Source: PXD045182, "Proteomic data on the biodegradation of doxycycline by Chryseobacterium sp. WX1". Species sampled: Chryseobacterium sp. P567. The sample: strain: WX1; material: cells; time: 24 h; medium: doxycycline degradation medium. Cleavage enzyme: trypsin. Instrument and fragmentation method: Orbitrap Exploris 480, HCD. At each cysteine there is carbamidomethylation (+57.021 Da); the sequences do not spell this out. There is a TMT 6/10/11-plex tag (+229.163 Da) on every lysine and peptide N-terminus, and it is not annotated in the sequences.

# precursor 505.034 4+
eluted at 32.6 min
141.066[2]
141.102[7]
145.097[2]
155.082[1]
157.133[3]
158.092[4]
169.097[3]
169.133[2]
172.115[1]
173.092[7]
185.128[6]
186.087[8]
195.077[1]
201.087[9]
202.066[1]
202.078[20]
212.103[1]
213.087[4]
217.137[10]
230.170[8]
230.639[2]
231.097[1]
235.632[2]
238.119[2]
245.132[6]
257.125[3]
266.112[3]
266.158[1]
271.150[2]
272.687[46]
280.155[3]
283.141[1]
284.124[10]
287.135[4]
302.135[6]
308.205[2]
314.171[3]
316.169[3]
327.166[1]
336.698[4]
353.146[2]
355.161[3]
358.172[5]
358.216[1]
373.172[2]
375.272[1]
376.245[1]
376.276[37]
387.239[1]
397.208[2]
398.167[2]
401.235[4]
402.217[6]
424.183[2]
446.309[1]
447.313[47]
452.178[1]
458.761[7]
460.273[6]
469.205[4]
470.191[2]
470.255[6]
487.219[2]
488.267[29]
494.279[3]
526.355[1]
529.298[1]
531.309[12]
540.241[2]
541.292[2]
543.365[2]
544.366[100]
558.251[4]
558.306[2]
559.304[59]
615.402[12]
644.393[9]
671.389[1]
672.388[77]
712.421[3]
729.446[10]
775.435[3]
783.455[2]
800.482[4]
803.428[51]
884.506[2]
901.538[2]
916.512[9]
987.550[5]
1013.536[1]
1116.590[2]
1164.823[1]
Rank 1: GNSALMIAETANAPAK
Confidence in the match: 99%
Lower-ranked matches: none in contention
Formula: C81[13C]8H151N21[15N]2O27S; Calculated monoisotopic mass: 2016.1080 Da; Matched intensity: 86%; Backbone bonds with an ion: 14 of 15; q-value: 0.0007; Stretches of unproven order: G1-N2
Annotation: y1 376.28, y2 447.31, y3 544.37, y3^2+ 272.69, y4 615.40, y4^2+ 308.21, y5 729.45, y6 800.48, y7 901.54, b2 401.24, b3 488.27, b4 559.30, b5 672.39, b6 803.43, b7 916.51, b8 987.55, b9 1116.59, y3-H2O 526.36, y5-NH3 712.42, y6-NH3 783.46, y7-NH3 884.51, b3-H2O 470.26, b4-H2O 541.29, a3 460.27, a4 531.31, a5 644.39, a6 775.44, int. AP-CO 141.10, int. TA-CO 145.10, int. TA-H2O 155.08, int. AL-CO 157.13, int. AN-CO 158.09, int. AP 169.10, int. TA 173.09, int. AL 185.13, int. AN 186.09, int. AE 201.09, int. ET-H2O 213.09, int. LM-CO 217.14, int. ET 231.10, int. LM 245.13, int. ANA 257.13, int. NAP 283.14, int. AET-H2O 284.12, int. TAN 287.14, int. AET 302.14, int. IAE 314.17, int. ALM 316.17, int. TANA 358.17, int. LMI 358.22, int. AETA 373.17, tag ion 230.17